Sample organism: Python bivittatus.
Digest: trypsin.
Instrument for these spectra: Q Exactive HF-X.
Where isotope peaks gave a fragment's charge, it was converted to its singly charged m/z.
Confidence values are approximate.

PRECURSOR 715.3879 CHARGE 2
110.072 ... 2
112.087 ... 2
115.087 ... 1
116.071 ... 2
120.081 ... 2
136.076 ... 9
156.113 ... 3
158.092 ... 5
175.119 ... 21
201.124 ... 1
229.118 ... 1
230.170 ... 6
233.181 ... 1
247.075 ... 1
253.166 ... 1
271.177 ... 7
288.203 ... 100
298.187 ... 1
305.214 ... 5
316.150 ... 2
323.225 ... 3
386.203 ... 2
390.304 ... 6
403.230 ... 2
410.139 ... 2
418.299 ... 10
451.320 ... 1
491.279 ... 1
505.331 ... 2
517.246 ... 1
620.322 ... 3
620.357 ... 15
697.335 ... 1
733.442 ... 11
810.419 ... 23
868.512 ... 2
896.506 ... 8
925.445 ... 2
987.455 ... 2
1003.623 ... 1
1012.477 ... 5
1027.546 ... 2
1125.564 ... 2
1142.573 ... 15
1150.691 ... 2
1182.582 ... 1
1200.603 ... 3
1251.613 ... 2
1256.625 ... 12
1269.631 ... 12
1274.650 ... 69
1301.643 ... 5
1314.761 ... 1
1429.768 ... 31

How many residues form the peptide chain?
It contains 9 residues.

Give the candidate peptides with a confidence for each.
(+304.21)-ISDLYMDLR, probability 99%

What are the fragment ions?
- 112.087: R-NH3 immonium
- 136.076: Y immonium
- 158.092: y(1)-NH3
- 175.119: y(1)
- 201.124: int(DL-CO)
- 229.118: int(DL)
- 247.075: int(MD)
- 271.177: y(2)-NH3
- 288.203: y(2)
- 305.214: intact tag
- 316.150: int(SDL)
- 386.203: y(3)-NH3
- 390.304: a(1)
- 403.230: y(3)
- 410.139: int(YMD)
- 418.299: b(1)
- 505.331: b(2)
- 517.246: y(4)-NH3
- 620.357: b(3)
- 697.335: y(5)
- 733.442: b(4)
- 810.419: y(6)
- 868.512: a(5)
- 896.506: b(5)
- 925.445: y(7)
- 1012.477: y(8)
- 1027.546: b(6)
- 1142.573: b(7)
- 1429.768: p